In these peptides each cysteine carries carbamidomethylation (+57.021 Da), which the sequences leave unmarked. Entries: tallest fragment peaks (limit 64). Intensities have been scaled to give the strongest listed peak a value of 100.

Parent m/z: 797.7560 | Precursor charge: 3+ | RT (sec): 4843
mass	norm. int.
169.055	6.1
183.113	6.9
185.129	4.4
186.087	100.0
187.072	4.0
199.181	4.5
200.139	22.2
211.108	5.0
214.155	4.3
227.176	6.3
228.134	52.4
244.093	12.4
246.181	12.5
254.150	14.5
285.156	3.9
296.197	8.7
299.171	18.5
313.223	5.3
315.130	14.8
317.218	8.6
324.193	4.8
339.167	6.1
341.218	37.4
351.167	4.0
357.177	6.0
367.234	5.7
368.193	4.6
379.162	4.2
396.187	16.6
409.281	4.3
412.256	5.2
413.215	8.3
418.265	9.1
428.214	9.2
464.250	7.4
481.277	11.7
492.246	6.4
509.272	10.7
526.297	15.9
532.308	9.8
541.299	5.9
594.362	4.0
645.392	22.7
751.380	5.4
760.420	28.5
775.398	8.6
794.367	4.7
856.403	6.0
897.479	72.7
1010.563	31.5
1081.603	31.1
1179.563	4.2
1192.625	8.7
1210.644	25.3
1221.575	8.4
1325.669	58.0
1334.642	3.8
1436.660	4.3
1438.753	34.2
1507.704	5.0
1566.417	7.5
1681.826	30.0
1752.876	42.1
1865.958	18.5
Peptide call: GQINLLADQLDEALHDLNTAVK
Estimated confidence: almost certain, 99%
Precursor mass error: +0.8 ppm
Cleavages seen: 18 of 21
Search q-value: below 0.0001
Species: Schistosoma mansoni
Residues the ladder does not order: G1-Q2, D8-Q9, V21-K22
Assigned peaks: 246.181 is y2; 317.218 is y3; 418.265 is y4; 532.308 is y5; 645.392 is y6; 760.420 is y7; 897.479 is y8; 1010.563 is y9; 1081.603 is y10; 541.299 is y10^2; 1210.644 is y11; 1325.669 is y12; 1438.753 is y13; 1681.826 is y15; 1752.876 is y16; 1865.958 is y17; 186.087 is b2; 299.171 is b3; 413.215 is b4; 526.297 is b5; 1192.625 is y11-18; 775.398 is y14-17^2; 396.187 is b4-17; 509.272 is b5-17; 185.129 is LA internal; 187.072 is AD internal; 199.181 is LL-28 internal; 200.139 is IN-28 internal; 227.176 is LL internal; 228.134 is IN internal; 244.093 is DQ internal; 315.130 is ADQ internal; 341.218 is INL internal; 357.177 is DQL internal; 412.256 is NLLA internal; 428.214 is LADQ internal

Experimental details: In terms of species, the sample is from Schistosoma mansoni. Conditions of this sample: material: esophageal fragment; time: adult, 45 days after mouse infection. Digestion: trypsin.